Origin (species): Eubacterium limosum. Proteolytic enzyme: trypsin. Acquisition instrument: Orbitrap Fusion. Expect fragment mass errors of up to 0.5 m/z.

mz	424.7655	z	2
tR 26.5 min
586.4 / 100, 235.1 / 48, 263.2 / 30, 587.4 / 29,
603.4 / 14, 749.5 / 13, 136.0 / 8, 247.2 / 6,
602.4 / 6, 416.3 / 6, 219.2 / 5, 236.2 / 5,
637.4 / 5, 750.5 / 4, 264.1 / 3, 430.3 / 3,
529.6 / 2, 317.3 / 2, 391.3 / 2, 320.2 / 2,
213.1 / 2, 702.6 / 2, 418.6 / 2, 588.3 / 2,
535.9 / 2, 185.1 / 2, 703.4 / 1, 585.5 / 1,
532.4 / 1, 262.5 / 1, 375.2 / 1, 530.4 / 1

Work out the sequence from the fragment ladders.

The precursor at m/z 424.7655, charge 2+, has a neutral mass of 847.516 Da.

y series read C-terminus first; origin at water plus a proton (19.018):
y(n) 317.3: +298.3 = unidentified residues
y(n) 430.3: +113.0 = L/I
y(n) 586.4: +156.1 = a gap (could be R, or G + V, in either order)
y(n) 749.5: +163.1 = Y
MH+ exceeds the last y ion by 99.0, corresponding to V

Reading the b ions from the N-terminus, with a proton (1.007) as the start:
b2 263.2: +262.2 = a gap (could be D + F, or D + M(+15.99), or M + M, or V + Y, in either order)
b3 320.2: +57.0 = G
b5 532.4: +212.2 = a gap (could be D + P, or L/I + V, in either order)
The last b ion falls 298.1 short of MH+ minus water, which corresponds to unidentified residues

Across the two ladders, b 320.2 to the complement of y 430.3: 99.0 = V

From these steps alone: VYGVL[298.3 Da]. Any L could be I.

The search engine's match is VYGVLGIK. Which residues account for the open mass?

GIK weighs 298.200, for the gap of 298.3.
Its calculated mass is 847.517 Da, and the precursor gives 847.516.

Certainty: confident
Peak annotations:
mz,ion
317.3,y3
430.3,y4
586.4,y6
749.5,y7
263.2,b2
320.2,b3
532.4,b5
235.1,a2
391.3,a4
136.0,imm(Y)
587.4,y6 isotope
750.5,y7 isotope